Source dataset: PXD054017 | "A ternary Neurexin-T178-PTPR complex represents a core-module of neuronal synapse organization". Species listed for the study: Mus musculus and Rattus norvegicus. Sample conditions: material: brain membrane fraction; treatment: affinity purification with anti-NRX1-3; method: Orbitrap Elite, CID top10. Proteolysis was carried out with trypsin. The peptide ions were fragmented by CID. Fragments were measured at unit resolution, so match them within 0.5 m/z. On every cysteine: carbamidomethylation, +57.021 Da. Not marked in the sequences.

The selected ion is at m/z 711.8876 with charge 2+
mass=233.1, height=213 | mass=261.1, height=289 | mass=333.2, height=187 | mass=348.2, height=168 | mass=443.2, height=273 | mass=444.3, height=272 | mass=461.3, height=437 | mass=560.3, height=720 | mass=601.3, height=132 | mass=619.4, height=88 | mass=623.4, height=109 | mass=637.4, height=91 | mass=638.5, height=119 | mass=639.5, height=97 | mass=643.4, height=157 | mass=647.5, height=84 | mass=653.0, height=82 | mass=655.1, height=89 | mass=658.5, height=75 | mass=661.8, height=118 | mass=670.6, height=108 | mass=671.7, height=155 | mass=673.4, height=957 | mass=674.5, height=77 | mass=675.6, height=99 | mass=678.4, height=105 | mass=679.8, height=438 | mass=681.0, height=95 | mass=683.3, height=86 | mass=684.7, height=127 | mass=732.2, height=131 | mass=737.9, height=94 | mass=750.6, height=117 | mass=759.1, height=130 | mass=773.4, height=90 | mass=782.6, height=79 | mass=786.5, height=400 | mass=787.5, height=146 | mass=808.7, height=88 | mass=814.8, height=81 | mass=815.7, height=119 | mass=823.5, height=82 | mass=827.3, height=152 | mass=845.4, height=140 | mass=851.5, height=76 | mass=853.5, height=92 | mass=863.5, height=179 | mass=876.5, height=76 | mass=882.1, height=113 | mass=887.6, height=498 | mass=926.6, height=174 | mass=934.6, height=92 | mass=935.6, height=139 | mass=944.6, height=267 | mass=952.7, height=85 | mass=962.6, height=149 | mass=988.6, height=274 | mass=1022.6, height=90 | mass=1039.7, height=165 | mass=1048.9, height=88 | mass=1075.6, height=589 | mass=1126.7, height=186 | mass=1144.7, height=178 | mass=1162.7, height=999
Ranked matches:
- M(ox)LSSTTILVQWK: 99%
Mass error: +1.3 ppm; Bond coverage: 10 of 11; Measured neutral mass: 1421.761 Da; Residues the ladder does not order: W11-K12
Fragment assignments:
333.2  y2
461.3  y3
560.3  y4
673.4  y5
786.5  y6
887.6  y7
988.6  y8
1075.6  y9
1162.7  y10
638.5  y11^2+
261.1  b2
348.2  b3
637.4  b6
863.5  b8
962.6  b9
443.2  y3-H2O
1144.7  y10-H2O
845.4  b8-H2O
944.6  b9-H2O
233.1  a2
934.6  a9
674.5  y5 13C
787.5  y6 13C